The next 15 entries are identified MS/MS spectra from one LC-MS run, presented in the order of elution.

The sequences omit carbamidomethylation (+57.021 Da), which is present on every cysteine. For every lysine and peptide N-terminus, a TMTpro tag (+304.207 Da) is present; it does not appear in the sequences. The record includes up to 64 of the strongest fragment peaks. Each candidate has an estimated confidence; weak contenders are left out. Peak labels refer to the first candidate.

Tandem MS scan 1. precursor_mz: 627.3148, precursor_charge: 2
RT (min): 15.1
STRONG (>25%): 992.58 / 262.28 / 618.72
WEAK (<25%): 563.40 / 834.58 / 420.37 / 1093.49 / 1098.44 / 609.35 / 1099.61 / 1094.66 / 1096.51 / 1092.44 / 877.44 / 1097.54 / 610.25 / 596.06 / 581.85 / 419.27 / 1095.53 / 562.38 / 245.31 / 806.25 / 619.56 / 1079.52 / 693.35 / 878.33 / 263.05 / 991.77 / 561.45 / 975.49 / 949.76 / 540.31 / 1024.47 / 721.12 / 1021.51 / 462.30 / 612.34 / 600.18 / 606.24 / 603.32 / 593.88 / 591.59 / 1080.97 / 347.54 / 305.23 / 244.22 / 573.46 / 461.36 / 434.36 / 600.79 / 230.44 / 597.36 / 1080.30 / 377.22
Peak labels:
| m/z | ion |
|---|---|
| 262.28 | y2 |
| 561.45 | y5 |
| 419.27 | b1 |
| 693.35 | b3 |
| 806.25 | b4 |
| 877.44 | b5 |
| 992.58 | b6 |
| 1079.52 | b7 |
| 618.72 | p-18^2 |
| 878.33 | b5 13C |
Sequence: NNCLADSR, probability 99%
Mods: only the fixed ones
Monoisotopic mass: 1252.6155 Da
Order not shown by the fragments: N2-C3

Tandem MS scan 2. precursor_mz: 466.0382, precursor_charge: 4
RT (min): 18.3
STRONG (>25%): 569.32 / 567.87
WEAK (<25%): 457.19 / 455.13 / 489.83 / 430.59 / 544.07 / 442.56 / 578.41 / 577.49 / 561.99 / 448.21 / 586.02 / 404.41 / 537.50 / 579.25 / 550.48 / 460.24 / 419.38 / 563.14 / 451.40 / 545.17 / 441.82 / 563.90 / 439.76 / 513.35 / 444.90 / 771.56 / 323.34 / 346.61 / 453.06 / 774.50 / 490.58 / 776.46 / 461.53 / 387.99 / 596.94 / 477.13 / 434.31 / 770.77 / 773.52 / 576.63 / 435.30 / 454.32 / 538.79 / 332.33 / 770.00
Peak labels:
| m/z | ion |
|---|---|
| 451.40 | y1 |
| 550.48 | y4^2 |
| 586.02 | y5^2 |
| 489.83 | b6^2 |
Sequence: RTEATDKK, probability 90%
Mods: only the fixed ones
Monoisotopic mass: 1860.1250 Da
Taxon: Homo sapiens
Order not shown by the fragments: R1-E3, T5-D6

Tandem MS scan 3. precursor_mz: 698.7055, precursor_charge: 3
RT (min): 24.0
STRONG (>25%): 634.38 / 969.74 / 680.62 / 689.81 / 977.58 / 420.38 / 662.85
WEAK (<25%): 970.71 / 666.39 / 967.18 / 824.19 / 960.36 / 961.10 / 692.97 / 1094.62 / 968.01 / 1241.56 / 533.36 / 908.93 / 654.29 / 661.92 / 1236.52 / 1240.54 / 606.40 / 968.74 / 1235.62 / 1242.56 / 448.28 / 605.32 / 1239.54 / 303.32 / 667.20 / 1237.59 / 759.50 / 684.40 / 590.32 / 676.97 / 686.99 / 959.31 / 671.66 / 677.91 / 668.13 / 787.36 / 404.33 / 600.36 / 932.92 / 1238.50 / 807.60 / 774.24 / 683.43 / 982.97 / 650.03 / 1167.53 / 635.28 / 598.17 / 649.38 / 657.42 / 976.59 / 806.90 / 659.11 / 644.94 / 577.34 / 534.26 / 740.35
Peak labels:
| m/z | ion |
|---|---|
| 448.28 | y4 |
| 787.36 | y7 |
| 740.35 | y13^2 |
| 590.32 | b8^2 |
| 654.29 | b9^2 |
| 759.50 | b11^2 |
| 824.19 | b12^2 |
| 960.36 | b15^2 |
| 634.38 | y11-18^2 |
| 692.97 | p-18^3 |
Sequence: GPRPPNQQQPIEGTDR, probability 90%
Mods: only the fixed ones
Monoisotopic mass: 2093.0939 Da
Taxon: Homo sapiens
Order not shown by the fragments: G1-R3, P4-Q8, P10-I11, G13-D15

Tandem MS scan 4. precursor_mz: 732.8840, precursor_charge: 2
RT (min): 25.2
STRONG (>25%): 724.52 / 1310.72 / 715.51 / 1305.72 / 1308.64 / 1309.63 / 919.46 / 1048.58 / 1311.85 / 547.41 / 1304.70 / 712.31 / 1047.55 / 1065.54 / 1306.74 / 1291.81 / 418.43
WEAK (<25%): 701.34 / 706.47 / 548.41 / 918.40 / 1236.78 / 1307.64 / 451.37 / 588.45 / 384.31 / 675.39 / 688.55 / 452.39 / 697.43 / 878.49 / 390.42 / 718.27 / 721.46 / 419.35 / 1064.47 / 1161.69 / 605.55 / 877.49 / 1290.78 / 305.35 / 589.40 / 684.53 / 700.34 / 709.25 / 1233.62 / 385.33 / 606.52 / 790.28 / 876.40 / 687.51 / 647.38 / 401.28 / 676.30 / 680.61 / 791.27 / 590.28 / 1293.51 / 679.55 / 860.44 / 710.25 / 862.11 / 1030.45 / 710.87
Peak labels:
| m/z | ion |
|---|---|
| 401.28 | y3 |
| 790.28 | y8 |
| 918.40 | y10 |
| 1047.55 | y11 |
| 418.43 | b1 |
| 547.41 | b2 |
| 675.39 | b4 |
| 1064.47 | b9 |
| 1161.69 | b10 |
| 1290.78 | b11 |
| 384.31 | y3-17 |
| 1030.45 | y11-17 |
| 390.42 | a1 |
| 647.38 | a4 |
| 419.35 | b1 13C |
| 548.41 | b2 13C |
| 676.30 | b4 13C |
Sequence: LEGAGSSSAPER, probability 99%
Mods: only the fixed ones
Monoisotopic mass: 1463.7541 Da
Taxon: Homo sapiens
Order not shown by the fragments: G3-A4, G5-A9

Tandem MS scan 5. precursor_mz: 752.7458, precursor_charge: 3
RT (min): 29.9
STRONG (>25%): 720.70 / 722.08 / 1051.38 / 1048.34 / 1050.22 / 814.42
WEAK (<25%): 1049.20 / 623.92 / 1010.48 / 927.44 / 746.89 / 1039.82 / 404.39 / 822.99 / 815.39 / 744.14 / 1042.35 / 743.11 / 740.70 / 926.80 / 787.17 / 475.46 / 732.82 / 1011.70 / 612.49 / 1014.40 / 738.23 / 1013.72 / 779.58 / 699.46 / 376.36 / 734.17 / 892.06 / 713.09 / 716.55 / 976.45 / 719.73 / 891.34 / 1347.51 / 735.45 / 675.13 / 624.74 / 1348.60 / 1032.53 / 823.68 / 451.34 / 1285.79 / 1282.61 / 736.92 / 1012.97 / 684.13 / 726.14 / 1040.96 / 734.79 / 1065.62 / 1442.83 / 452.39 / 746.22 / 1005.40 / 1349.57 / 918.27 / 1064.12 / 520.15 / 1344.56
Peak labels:
| m/z | ion |
|---|---|
| 1010.48 | y10 |
| 1442.83 | y11 |
| 722.08 | y11^2 |
| 779.58 | y12^2 |
| 822.99 | y13^2 |
| 927.44 | y15^2 |
| 404.39 | b1 |
| 475.46 | b2 |
| 612.49 | b3 |
| 699.46 | b4 |
| 814.42 | b5 |
| 623.92 | b6^2 |
| 376.36 | a1 |
| 746.89 | p-18^3 |
| 815.39 | b5 13C |
Sequence: VAHSDKPGSTSTASFR, probability 90%
Mods: only the fixed ones
Monoisotopic mass: 2255.2155 Da
Taxon: Homo sapiens
Order not shown by the fragments: P7-R16

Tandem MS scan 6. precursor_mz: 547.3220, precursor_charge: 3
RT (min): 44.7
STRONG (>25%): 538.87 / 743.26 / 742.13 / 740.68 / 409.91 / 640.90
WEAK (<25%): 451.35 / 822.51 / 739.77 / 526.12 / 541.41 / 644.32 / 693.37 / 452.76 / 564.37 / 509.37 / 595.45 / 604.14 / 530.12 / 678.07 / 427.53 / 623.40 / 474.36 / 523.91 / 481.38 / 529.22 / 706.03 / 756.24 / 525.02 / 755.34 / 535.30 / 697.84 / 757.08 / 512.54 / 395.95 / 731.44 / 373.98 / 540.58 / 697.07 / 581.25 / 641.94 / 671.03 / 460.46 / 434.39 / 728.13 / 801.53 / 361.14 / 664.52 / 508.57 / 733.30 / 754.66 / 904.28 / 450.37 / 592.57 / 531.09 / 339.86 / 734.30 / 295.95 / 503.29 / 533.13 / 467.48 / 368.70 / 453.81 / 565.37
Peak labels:
| m/z | ion |
|---|---|
| 451.35 | y1 |
| 564.37 | y2 |
| 693.37 | y3 |
| 822.51 | y4 |
| 526.12 | y6^2 |
| 409.91 | b4^2 |
| 538.87 | b6^2 |
| 541.41 | p-18^3 |
| 565.37 | y2 13C |
Sequence: ERLDEELK, probability 99%
Mods: only the fixed ones
Monoisotopic mass: 1638.9438 Da
Order not shown by the fragments: E1-R2, L3-D4

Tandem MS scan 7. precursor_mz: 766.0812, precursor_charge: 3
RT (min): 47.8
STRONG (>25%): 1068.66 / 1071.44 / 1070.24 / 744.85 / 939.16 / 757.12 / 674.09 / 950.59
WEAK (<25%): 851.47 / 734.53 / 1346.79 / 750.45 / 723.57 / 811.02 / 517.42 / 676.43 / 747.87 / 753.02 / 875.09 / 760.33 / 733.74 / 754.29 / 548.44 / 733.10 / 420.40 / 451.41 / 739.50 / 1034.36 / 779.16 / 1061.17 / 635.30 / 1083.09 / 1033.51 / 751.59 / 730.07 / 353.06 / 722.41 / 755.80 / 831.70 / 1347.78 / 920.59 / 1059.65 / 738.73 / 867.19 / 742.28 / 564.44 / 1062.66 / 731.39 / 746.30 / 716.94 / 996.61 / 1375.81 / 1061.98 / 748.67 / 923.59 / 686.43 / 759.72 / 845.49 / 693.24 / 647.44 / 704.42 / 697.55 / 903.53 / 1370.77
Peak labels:
| m/z | ion |
|---|---|
| 451.41 | y1 |
| 548.44 | y2 |
| 920.59 | y5 |
| 517.42 | y6^2 |
| 1346.79 | y9 |
| 674.09 | y9^2 |
| 831.70 | y12^2 |
| 867.19 | y13^2 |
| 939.16 | y15^2 |
| 420.40 | b1 |
| 564.44 | b3 |
| 635.30 | b4 |
| 722.41 | b5 |
| 851.47 | b6 |
| 950.59 | b7 |
| 875.09 | b14^2 |
| 923.59 | b15^2 |
| 686.43 | y3-18 |
| 903.53 | y5-17 |
| 723.57 | y10^2 or b12-18^2 |
| 760.33 | p-18^3 |
| 1347.78 | y9 13C |
Sequence: DGSASEVPSELSERPK, probability 99%
Mods: only the fixed ones
Monoisotopic mass: 2295.2203 Da
Taxon: Homo sapiens
Order not shown by the fragments: G2-S3, P8-E10, S12-R14

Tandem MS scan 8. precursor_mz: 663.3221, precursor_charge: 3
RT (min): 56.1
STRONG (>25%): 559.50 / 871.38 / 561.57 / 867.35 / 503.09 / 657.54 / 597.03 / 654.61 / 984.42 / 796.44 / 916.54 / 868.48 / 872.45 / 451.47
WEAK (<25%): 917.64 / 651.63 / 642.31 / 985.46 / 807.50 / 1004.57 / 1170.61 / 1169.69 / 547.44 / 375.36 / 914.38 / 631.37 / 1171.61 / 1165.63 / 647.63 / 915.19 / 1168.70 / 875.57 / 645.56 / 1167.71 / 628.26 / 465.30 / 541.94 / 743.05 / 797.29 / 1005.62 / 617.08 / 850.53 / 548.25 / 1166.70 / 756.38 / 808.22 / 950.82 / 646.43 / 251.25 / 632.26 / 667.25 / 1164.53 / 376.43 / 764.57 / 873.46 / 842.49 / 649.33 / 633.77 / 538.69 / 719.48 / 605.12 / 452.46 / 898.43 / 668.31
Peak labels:
| m/z | ion |
|---|---|
| 375.36 | y3 |
| 667.25 | y5 |
| 796.44 | y6 |
| 867.35 | y7 |
| 1004.57 | y8 |
| 503.09 | y8^2 |
| 559.50 | y9^2 |
| 617.08 | y10^2 |
| 465.30 | b1 |
| 628.26 | b2 |
| 756.38 | b3 |
| 871.38 | b4 |
| 984.42 | b5 |
| 561.57 | b6^2 |
| 597.03 | b7^2 |
| 743.05 | b9^2 |
| 807.50 | b10^2 |
| 649.33 | y5-18 |
| 898.43 | b12-18^2 |
| 657.54 | p-18^3 |
| 797.29 | y6 13C |
| 868.48 | y7 13C |
| 872.45 | b4 13C |
| 985.46 | b5 13C |
| 1005.62 | y8 13C |
Sequence: CYQDLHAEYESLR, probability 99%
Mods: only the fixed ones
Monoisotopic mass: 1986.9430 Da
Taxon: Homo sapiens
Order not shown by the fragments: S11-R13

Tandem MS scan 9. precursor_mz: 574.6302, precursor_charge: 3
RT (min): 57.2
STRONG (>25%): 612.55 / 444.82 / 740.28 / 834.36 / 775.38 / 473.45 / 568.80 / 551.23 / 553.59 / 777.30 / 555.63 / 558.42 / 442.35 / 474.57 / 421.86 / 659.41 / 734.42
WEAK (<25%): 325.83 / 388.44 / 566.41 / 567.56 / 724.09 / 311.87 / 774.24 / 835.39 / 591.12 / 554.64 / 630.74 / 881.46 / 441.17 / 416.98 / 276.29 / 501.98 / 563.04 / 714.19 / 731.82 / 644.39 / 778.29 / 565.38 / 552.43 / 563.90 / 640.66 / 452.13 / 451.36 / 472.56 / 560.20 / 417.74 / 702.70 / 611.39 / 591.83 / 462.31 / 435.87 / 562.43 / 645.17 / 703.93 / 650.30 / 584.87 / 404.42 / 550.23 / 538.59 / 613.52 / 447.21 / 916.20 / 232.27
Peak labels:
| m/z | ion |
|---|---|
| 276.29 | y2 |
| 462.31 | y3 |
| 591.12 | y4 |
| 777.30 | y6 |
| 834.36 | y7 |
| 538.59 | y9^2 |
| 404.42 | b1 |
| 775.38 | b5 |
| 444.82 | b6^2 |
| 473.45 | b7^2 |
| 501.98 | b8^2 |
| 566.41 | b9^2 |
| 630.74 | b10^2 |
| 724.09 | b11^2 |
| 568.80 | p-18^3 |
| 778.29 | y6 13C |
| 835.39 | y7 13C |
Sequence: VEGGQLGGEEWTR, probability 99%
Mods: only the fixed ones
Monoisotopic mass: 1720.8705 Da
Taxon: Homo sapiens
Order not shown by the fragments: E2-G4, T12-R13

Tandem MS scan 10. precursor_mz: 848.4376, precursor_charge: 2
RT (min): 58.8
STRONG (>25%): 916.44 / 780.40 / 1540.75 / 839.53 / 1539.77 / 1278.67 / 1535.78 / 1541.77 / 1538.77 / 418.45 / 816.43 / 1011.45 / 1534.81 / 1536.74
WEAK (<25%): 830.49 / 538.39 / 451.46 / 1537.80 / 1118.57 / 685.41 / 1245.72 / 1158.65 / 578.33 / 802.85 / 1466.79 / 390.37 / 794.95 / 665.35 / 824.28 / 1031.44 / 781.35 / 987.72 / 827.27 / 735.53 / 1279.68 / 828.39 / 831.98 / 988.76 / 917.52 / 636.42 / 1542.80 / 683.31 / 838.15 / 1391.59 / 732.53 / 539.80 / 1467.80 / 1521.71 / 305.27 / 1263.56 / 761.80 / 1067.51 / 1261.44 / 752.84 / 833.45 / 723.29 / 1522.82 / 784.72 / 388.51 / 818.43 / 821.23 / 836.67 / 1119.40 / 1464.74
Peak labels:
| m/z | ion |
|---|---|
| 451.46 | y1 |
| 538.39 | y2 |
| 685.41 | y3 |
| 916.44 | y5 |
| 1031.44 | y6 |
| 1118.57 | y7 |
| 1278.67 | y8 |
| 418.45 | b1 |
| 578.33 | b2 |
| 665.35 | b3 |
| 780.40 | b4 |
| 1011.45 | b6 |
| 1158.65 | b7 |
| 1245.72 | b8 |
| 1261.44 | y8-17 |
| 833.45 | b5-18 |
| 390.37 | a1 |
| 839.53 | p-18^2 |
| 781.35 | b4 13C |
| 917.52 | y5 13C |
| 1119.40 | y7 13C |
| 1279.68 | y8 13C |
Sequence: LCSDACFSK, probability 99%
Mods: only the fixed ones
Monoisotopic mass: 1694.8617 Da
Order not shown by the fragments: A5-C6

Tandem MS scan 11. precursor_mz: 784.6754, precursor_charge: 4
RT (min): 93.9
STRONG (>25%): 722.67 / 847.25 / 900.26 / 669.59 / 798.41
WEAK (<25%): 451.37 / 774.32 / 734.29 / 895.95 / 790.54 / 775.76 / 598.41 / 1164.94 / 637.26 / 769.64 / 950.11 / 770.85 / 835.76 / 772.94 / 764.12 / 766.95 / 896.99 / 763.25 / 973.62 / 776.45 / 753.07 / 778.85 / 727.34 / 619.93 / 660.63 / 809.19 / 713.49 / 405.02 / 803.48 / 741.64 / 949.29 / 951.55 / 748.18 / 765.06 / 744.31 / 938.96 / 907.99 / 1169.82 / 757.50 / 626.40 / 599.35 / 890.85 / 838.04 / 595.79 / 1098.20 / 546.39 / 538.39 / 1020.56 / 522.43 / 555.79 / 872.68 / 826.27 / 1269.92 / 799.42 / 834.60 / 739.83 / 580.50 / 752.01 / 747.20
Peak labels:
| m/z | ion |
|---|---|
| 451.37 | y1 |
| 598.41 | y2 |
| 722.67 | y10^2 |
| 778.85 | y11^2 |
| 835.76 | y12^2 |
| 900.26 | y13^2 |
| 1169.82 | y18^2 |
| 727.34 | b3 |
| 798.41 | b4 |
| 619.93 | b8^2 |
| 669.59 | b9^2 |
| 847.25 | b12^2 |
| 1164.94 | b18^2 |
| 1269.92 | b20^2 |
| 580.50 | y2-18 |
| 546.39 | b2-18 |
| 838.04 | b12-18^2 |
| 790.54 | b11^2 or y4-18 |
| 599.35 | y2 13C |
| 799.42 | b4 13C |
Sequence: MQYAPNTQVEILPQGHESPIFK, probability 99%
Mods: only the fixed ones
Monoisotopic mass: 3134.6720 Da
Taxon: Homo sapiens
Order not shown by the fragments: M1-Y3, P5-Q8, P13-S18, P19-I20

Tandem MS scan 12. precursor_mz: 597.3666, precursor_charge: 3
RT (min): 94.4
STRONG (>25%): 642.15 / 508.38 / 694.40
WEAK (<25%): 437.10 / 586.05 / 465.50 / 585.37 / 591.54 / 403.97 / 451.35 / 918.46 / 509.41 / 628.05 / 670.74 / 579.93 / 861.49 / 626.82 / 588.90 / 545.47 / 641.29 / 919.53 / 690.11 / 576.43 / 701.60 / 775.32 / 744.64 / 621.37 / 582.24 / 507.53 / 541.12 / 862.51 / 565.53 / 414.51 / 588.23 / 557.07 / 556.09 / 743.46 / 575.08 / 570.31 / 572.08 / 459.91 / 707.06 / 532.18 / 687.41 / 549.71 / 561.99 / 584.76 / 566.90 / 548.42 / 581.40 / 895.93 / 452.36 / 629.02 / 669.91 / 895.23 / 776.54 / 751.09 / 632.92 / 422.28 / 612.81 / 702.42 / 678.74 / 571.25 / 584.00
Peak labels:
| m/z | ion |
|---|---|
| 451.35 | y1 |
| 508.38 | y2 |
| 621.37 | y3 |
| 437.10 | y6^2 |
| 465.50 | y7^2 |
| 545.47 | y8^2 |
| 694.40 | y11^2 |
| 701.60 | b4 |
| 861.49 | b5 |
| 918.46 | b6 |
| 557.07 | b8^2 |
| 585.37 | b9^2 |
| 642.15 | b10^2 |
| 591.54 | p-18^3 |
| 452.36 | y1 13C |
| 509.41 | y2 13C |
| 702.42 | b4 13C |
| 862.51 | b5 13C |
| 919.53 | b6 13C |
Sequence: VALLCGPPGLGK, probability 99%
Mods: only the fixed ones
Monoisotopic mass: 1789.0781 Da
Taxon: Homo sapiens
Order not shown by the fragments: A2-L4

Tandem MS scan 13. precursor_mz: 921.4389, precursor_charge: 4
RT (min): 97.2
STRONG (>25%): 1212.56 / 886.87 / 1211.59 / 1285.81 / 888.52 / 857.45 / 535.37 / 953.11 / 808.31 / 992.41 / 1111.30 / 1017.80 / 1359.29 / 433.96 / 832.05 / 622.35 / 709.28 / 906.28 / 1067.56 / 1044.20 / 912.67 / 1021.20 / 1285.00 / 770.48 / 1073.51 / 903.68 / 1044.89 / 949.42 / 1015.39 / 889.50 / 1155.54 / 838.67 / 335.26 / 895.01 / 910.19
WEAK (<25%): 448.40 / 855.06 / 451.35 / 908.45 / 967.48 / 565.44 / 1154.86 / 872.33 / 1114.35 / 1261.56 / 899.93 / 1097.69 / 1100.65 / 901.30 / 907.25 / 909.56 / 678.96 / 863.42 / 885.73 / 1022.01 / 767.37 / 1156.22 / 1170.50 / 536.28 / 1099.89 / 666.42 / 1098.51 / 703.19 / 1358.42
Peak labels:
| m/z | ion |
|---|---|
| 335.26 | y2 |
| 448.40 | y3 |
| 535.37 | y4 |
| 622.35 | y5 |
| 709.28 | y6 |
| 967.48 | y8 |
| 1114.35 | y9 |
| 1261.56 | y10 |
| 433.96 | b2^2 |
| 767.37 | b8^2 |
| 832.05 | b9^2 |
| 888.52 | b10^2 |
| 953.11 | b11^2 |
| 1017.80 | b12^2 |
| 1097.69 | b13^2 |
| 1155.54 | b14^2 |
| 1211.59 | b15^2 |
| 1285.00 | b16^2 |
| 838.67 | a2 or y7 |
| 536.28 | y4 13C |
Sequence: EKPPCNAQELEECDIFFEESSSLCR, probability 99%
Mods: only the fixed ones
Monoisotopic mass: 3681.7246 Da
Taxon: Homo sapiens
Order not shown by the fragments: E1-K2, P3-Q8, C24-R25

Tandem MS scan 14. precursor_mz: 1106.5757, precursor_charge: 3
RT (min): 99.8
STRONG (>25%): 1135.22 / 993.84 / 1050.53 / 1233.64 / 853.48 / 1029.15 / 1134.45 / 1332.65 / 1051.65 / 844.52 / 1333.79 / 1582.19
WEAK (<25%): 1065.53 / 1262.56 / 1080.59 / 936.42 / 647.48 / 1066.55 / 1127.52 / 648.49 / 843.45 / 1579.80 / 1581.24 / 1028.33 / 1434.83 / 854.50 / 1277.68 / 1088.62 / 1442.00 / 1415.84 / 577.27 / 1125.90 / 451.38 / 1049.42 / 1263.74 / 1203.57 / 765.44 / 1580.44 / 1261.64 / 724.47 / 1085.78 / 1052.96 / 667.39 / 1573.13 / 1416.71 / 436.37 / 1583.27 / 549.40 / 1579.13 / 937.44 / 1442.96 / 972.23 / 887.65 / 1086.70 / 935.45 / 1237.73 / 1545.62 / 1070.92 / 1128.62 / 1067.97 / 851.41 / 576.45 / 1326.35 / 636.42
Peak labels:
| m/z | ion |
|---|---|
| 451.38 | y1 |
| 667.39 | y3 |
| 853.48 | y5 |
| 1065.53 | y7 |
| 1332.65 | y10 |
| 972.23 | y15^2 |
| 1134.45 | y18^2 |
| 1442.00 | y24^2 |
| 436.37 | b1 |
| 549.40 | b2 |
| 636.42 | b3 |
| 765.44 | b4 |
| 935.45 | b6 |
| 1050.53 | b7 |
| 1262.56 | b9 |
| 887.65 | b13^2 |
| 936.42 | b14^2 |
| 993.84 | b15^2 |
| 1029.15 | b16^2 |
| 1127.52 | b18^2 |
| 1326.35 | b22^2 |
| 854.50 | y5 13C |
| 1051.65 | b7 13C |
| 1066.55 | y7 13C |
| 1263.74 | b9 13C |
| 1333.79 | y10 13C |
Sequence: MISEGLDPDLLERPDAPVPDGESEK, probability 99%
Mods: only the fixed ones
Monoisotopic mass: 3316.6994 Da
Taxon: Homo sapiens
Order not shown by the fragments: G5-L6, P8-D9, L11-R13, P17-V18, P19-D20, G21-E22, S23-E24

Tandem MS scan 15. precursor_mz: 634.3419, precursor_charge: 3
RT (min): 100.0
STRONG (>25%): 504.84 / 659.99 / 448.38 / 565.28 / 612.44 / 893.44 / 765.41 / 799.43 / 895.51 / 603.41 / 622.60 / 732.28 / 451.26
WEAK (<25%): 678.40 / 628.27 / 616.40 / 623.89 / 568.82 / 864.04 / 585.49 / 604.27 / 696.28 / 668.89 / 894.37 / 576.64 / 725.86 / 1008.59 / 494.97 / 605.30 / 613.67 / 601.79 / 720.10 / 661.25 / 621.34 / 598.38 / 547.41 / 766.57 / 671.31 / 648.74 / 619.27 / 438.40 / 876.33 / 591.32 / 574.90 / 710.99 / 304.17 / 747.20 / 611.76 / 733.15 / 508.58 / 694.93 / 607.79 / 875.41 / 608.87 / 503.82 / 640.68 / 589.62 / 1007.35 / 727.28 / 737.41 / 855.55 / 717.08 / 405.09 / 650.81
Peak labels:
| m/z | ion |
|---|---|
| 304.17 | y2 |
| 451.26 | y3 |
| 565.28 | y4 |
| 678.40 | y5 |
| 765.41 | y6 |
| 893.44 | y7 |
| 503.82 | y8^2 |
| 585.49 | y9^2 |
| 895.51 | b5 |
| 448.38 | b5^2 |
| 1008.59 | b6 |
| 504.84 | b6^2 |
| 568.82 | b7^2 |
| 612.44 | b8^2 |
| 668.89 | b9^2 |
| 799.43 | b11^2 |
| 864.04 | b12^2 |
| 875.41 | y7-18 |
| 494.97 | y8-18^2 |
| 603.41 | b8-18^2 |
| 659.99 | b9-18^2 |
| 628.27 | p-18^3 |
| 766.57 | y6 13C |
| 894.37 | y7 13C |
Sequence: EGLQYLQSLNFER, probability 99%
Mods: only the fixed ones
Monoisotopic mass: 1900.0015 Da
Taxon: Homo sapiens
Order not shown by the fragments: E1-Q4

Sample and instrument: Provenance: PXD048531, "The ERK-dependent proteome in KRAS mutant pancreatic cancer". The biological source of the sample is Homo sapiens. Experimental condition: material: cultured cells; health: pancreatic ductal adenocarcinoma (KRAS mutant); extract: total peptides (global proteome); multiplexed conditions: SCH772984 1 uM vs vehicle (DMSO), 1 h and 24 h; fraction: 8. The digest was prepared with trypsin. Note that the data were acquired on Orbitrap Fusion Lumos with CID fragmentation. Fragment masses are of low resolution, good to about 0.5 m/z.